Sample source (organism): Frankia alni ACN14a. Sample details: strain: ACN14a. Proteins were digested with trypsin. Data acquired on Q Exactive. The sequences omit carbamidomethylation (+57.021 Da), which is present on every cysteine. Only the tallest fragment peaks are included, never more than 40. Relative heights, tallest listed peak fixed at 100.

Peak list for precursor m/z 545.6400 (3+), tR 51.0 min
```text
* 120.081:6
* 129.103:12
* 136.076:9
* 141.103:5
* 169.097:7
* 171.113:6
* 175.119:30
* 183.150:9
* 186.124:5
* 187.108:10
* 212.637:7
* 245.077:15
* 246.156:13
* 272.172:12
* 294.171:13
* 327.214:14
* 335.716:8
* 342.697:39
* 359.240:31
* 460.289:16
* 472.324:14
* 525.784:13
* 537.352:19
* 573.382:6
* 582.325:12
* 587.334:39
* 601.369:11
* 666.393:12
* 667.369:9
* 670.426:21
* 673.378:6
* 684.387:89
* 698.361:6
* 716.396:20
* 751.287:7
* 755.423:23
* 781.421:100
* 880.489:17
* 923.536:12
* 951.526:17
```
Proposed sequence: RGLPLEDVAPPAMLR (0.99)
Modified residues: none | Formula: C72H123N21O20S | Calculated mass: 1633.8974 Da | Precursor mass error: +0.5 ppm | Backbone bonds with an ion: 9 of 14 | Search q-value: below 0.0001 | Protein match: Small ribosomal subunit protein uS5 (rpsE, Q0RRQ4) | Taxon: Frankia alni | Observed mass: 1633.898 Da
Assignments: {"b7": 781.42, "y6": 684.39, "y5": 587.33, "y6^2": 342.70, "y1": 175.12, "y7": 755.42, "b5": 537.35, "b9": 951.53, "b8": 880.49, "int ED": 245.08, "b3": 327.21, "y5^2": 294.17, "b6": 666.39, "a9": 923.54, "b4^2": 212.64, "int AP": 169.10, "int GL": 171.11, "int AP-28": 141.10}